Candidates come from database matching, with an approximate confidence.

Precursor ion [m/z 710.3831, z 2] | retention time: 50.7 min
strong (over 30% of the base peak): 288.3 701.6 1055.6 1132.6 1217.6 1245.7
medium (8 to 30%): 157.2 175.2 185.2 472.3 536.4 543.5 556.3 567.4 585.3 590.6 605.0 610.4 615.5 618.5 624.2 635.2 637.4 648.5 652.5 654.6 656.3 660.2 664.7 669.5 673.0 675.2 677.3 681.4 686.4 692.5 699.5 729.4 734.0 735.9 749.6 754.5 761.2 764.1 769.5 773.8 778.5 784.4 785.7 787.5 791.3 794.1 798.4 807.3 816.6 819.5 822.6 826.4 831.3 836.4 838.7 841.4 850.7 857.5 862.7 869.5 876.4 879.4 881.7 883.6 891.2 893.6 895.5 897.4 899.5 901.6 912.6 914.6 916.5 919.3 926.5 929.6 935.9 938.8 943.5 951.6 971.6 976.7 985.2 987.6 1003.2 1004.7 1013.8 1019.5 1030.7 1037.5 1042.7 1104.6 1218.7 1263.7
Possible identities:
* ALYEQEIRELR: high
PTMs: none | Chemical formula: C62H102N18O20 | Theoretical neutral mass: 1418.7518 Da | Precursor error: -0.1 ppm | Bonds covered: 5 of 10 | Organism: Pogona vitticeps | Residues the ladder does not order: A1-L2, Y3-E4, Q5-E6, I7-E9
Identified fragments: a2 or y1-H2O (157.2) | y1 (175.2) | b2 (185.2) | y2 (288.3) | y7++ (472.3) | y4-NH3 (556.3) | y9++ (618.5) | y5-NH3 (669.5) | y5 (686.4) | parent-H2O++ (701.6) | y7-NH3 (926.5) | y7 (943.5) | y8-NH3 (1055.6) | b9 (1132.6) | y9-H2O or a10 (1217.6) | b10 (1245.7)

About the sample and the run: Organism of origin: Pogona vitticeps. Peptides were generated by digestion with trypsin. The mass spectrometer was Orbitrap Fusion Lumos. The fragment scans are low resolution (about ±0.5 m/z).